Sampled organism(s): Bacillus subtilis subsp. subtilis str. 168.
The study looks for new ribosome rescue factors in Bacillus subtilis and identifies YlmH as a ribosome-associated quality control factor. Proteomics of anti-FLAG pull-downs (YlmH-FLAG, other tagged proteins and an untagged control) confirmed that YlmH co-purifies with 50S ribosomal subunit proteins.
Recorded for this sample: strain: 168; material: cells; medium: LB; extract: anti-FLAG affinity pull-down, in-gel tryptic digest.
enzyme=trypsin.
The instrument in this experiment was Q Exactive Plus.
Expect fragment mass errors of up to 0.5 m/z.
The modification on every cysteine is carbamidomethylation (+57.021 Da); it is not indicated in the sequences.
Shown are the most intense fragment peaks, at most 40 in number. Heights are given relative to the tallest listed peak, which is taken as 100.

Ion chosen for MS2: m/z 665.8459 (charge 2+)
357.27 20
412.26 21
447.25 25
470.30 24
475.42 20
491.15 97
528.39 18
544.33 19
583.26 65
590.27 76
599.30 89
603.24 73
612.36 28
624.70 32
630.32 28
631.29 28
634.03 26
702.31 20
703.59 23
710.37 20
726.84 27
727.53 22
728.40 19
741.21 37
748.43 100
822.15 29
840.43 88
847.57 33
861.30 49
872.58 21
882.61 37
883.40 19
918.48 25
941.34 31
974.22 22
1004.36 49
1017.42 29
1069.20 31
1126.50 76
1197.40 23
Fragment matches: 748.43 (y8), 491.15 (y5), 840.43 (b8), 1126.50 (b11), 590.27 (y6), 583.26 (b5), 861.30 (y9), 741.21 (b7), 941.34 (b9), 470.30 (b4), 1197.40 (b12), 974.22 (y10), 357.27 (b3)
First choice: EQVILSAVTGQAD
How sure: 99%
PTMs: none | Elemental formula: C56H95N15O22 | Theoretical neutral mass: 1329.6776 Da | Cleavages seen: 8 of 12 | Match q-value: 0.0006 | Precursor neutral mass: 1329.677 Da | Order not shown by the fragments: E1-V3, S6-A7, G10-Q11